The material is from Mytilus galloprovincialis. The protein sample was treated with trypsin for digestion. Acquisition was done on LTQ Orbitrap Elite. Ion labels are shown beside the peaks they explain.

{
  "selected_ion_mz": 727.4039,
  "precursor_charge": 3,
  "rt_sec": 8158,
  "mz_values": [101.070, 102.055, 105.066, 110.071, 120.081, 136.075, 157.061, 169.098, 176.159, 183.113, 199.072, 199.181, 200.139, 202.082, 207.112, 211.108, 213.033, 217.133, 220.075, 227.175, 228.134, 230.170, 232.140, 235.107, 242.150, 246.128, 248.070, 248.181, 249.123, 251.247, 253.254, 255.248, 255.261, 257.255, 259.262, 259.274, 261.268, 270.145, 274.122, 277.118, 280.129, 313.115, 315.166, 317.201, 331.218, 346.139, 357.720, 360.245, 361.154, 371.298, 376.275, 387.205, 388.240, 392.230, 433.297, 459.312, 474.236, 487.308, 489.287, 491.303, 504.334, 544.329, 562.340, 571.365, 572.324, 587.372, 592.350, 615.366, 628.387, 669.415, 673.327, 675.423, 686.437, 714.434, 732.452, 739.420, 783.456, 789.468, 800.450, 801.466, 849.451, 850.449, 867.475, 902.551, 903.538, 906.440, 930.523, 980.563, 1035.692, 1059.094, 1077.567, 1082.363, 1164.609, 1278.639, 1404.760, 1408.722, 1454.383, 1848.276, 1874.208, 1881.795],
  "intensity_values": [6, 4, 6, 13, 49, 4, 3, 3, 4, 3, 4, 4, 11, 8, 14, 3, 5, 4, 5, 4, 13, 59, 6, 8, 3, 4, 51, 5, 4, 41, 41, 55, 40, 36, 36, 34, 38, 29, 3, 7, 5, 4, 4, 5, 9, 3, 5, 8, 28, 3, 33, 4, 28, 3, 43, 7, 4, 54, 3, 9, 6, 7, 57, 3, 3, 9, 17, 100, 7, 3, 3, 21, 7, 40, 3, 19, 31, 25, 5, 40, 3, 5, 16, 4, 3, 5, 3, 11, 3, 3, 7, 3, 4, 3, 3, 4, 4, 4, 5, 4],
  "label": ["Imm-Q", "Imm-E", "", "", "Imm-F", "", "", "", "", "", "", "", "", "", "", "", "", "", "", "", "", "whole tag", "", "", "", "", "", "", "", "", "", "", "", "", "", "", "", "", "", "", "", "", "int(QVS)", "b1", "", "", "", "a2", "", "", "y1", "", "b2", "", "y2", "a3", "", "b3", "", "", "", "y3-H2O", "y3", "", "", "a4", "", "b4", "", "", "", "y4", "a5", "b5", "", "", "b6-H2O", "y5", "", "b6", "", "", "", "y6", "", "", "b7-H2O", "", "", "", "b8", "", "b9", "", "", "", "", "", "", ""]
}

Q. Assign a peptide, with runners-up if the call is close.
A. {"[+229.1629]-SAVQVSFESNLNIEGK[+229.1629]": "confident, 99%"}

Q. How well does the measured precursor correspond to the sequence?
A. Referenced to the computed m/z of 727.4036, the error is +0.4 ppm.

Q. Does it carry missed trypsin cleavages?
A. None present.

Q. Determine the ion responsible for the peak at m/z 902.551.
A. Identity of m/z 902.551: y6 - the last 6 residues (LNIEGK), charge 1+.

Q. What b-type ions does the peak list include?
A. b1, b2, b3, b4, b5, b6, b8 and b9.